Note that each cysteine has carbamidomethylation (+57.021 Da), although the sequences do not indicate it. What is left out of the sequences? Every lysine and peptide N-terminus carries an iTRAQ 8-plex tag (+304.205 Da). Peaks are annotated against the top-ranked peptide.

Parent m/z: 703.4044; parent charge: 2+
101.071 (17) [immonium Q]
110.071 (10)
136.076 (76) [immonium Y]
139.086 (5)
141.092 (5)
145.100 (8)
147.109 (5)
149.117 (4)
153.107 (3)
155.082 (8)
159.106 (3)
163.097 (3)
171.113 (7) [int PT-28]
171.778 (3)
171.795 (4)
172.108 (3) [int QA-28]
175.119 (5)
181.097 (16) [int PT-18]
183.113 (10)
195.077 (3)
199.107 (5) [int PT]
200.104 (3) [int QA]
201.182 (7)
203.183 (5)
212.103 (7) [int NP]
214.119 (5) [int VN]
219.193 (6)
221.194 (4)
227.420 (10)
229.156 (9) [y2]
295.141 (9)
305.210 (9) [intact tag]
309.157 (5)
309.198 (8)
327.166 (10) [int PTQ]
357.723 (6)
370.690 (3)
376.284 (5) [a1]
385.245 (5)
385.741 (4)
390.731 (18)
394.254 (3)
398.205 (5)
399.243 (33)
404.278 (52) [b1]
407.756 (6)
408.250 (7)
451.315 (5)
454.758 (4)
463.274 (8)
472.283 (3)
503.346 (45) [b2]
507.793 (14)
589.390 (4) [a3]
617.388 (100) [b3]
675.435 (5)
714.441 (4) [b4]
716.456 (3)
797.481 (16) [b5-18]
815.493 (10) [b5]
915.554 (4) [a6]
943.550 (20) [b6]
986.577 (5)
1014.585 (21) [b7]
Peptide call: VVNPTQAYLP [99%]
Molecular formula: C58[13C]7H104N15[15N]O18
Theoretical neutral mass: 1404.7920 Da
Specificity: one end was not made by the enzyme
Residues the ladder does not order: L9-P10

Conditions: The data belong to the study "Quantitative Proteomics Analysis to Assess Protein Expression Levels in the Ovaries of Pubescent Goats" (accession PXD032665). Organism: Capra hircus. Recorded for this sample: strain: Anhui white goat; material: ovary; itraq mix: prepubertal and pubertal ovaries. The sample was digested using trypsin. The experiment used Q Exactive HF as its mass spectrometer.